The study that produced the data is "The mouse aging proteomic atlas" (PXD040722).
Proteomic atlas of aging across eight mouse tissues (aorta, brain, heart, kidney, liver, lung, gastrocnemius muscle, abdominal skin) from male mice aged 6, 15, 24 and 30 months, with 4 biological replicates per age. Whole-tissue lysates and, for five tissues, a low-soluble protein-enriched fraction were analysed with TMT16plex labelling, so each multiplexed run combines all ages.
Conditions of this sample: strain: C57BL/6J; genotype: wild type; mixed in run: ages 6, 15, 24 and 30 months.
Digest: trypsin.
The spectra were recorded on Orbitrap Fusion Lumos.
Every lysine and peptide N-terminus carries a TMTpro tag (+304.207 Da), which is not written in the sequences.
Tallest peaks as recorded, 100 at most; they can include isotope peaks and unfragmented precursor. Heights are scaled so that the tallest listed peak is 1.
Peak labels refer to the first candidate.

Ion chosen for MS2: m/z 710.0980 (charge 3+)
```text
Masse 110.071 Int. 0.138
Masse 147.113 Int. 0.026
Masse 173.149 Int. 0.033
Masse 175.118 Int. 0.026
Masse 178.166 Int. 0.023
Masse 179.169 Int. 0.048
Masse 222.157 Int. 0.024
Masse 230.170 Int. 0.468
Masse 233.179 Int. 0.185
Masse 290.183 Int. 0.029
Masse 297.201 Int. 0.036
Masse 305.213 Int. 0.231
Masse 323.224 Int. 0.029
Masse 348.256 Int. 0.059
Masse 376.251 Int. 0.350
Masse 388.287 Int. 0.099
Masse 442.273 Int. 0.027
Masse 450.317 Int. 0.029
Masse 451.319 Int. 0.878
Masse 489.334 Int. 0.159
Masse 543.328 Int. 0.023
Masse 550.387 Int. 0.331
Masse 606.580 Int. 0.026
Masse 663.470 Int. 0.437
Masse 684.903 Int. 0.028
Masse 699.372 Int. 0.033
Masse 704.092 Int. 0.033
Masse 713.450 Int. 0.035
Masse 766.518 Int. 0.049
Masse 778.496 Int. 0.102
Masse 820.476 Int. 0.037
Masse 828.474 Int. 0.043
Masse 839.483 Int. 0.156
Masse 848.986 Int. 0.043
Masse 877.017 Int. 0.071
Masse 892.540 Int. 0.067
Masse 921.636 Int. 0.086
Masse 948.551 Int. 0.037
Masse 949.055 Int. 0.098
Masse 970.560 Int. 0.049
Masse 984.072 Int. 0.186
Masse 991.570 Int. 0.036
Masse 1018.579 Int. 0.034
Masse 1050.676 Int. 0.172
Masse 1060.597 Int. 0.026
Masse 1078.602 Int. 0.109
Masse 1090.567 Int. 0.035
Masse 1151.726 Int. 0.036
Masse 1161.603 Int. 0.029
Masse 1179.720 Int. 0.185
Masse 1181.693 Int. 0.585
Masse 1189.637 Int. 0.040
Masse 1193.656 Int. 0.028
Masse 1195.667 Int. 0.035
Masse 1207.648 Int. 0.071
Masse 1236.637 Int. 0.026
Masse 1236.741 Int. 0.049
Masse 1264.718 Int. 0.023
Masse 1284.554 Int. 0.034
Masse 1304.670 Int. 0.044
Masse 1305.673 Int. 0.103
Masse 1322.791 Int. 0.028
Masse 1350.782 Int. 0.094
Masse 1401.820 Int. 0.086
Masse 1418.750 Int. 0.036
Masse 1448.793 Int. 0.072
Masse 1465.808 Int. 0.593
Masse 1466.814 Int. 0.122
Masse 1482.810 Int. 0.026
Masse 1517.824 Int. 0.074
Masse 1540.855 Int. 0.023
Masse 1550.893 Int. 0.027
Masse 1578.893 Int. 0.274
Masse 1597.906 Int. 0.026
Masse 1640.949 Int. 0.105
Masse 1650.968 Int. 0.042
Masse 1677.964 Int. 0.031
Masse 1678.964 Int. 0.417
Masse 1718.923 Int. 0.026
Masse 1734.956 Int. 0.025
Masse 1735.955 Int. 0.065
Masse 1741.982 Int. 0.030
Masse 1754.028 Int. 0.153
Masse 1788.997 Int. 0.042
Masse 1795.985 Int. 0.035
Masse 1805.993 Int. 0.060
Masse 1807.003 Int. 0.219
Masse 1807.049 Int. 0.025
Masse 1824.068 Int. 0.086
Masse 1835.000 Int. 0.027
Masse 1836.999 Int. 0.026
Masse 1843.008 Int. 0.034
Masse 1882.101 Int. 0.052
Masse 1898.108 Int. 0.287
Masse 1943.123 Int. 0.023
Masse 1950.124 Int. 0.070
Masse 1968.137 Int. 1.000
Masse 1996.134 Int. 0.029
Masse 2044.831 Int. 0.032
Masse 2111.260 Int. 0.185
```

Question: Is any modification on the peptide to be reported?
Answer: No, none.

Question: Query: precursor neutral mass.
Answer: Evaluating 3 × (m/z − 1.00728) gives 2127.272 Da.

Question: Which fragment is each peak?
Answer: 451.319 y1, 1465.808 b8, 663.470 y3, 376.251 b1, 550.387 y2, 1578.893 b9, 305.213 whole tag, 1179.720 b5, 1050.676 b4, 489.334 b2, 839.483 b10++, 1466.814 b8 isotope, 1078.602 y7, 778.496 y4, 1350.782 b7, 921.636 b3, 1448.793 b8-NH3, 877.017 y10++, 1207.648 y8, 892.540 y5, 348.256 a1, 1236.741 b6, 1189.637 y8-H2O, 820.476 y9++, 1151.726 a5, 704.092 precursor-H2O+++, 1677.964 b10, 1322.791 a7, 1550.893 a9, 1060.597 y7-H2O

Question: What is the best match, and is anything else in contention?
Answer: ALKEEGNDLVK
ID confidence: very high, 99%